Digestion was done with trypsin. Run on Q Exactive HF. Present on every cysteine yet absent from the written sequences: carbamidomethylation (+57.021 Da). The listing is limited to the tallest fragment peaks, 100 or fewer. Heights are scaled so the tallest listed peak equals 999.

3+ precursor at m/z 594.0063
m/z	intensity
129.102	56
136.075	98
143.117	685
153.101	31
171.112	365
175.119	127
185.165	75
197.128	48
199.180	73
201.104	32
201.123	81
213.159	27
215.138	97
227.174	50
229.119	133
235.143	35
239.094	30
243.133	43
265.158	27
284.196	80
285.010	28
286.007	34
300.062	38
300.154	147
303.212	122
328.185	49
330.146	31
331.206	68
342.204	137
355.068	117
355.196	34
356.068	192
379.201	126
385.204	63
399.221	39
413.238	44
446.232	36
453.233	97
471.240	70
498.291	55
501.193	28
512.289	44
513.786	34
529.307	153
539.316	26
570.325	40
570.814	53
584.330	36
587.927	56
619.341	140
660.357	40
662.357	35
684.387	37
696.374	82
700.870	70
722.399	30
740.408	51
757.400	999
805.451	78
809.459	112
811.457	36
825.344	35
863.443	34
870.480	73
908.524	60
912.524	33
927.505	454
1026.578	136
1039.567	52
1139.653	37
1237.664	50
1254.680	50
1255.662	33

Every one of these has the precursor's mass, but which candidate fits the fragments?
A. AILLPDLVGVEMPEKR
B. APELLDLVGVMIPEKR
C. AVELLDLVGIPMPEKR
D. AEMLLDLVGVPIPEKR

AVELLDLVGIPMPEKR, choice C. Series b and y, matched ions: 5 for A, 5 for B, 18 for C and 4 for D.

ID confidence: confident
Peak labels: 143.117 is a_2; 153.101 is b_2-18; 171.112 is b_2; 175.119 is y_1; 185.165 is int(LV-28); 199.180 is int(LL-28); 201.123 is int(VE-28); 213.159 is int(LV); 215.138 is int(EL-28); 227.174 is int(LL); 229.119 is int(VE); 243.133 is int(EL); 265.158 is y_4(2+); 300.154 is b_3; 303.212 is y_2; 328.185 is int(DLV); 355.196 is int(PEK); 379.201 is y_6(2+); 385.204 is int(DLVG); 413.238 is b_4; 471.240 is int(ELLD); 513.786 is y_9(2+); 529.307 is y_4; 570.325 is y_10(2+); 684.387 is y_12(2+); 757.400 is y_6; 805.451 is y_14(2+); 870.480 is y_7; 927.505 is y_8; 1026.578 is y_9; 1139.653 is y_10; 1237.664 is y_11-17; 1254.680 is y_11
Likely interfering peptide: GLLVYPTMVLHLDVGR (3+), giving 284.196 is b_3; 331.206 is y_3; 446.232 is y_4; 696.374 is y_6; 809.459 is y_7; 908.524 is y_8; 1039.567 is y_9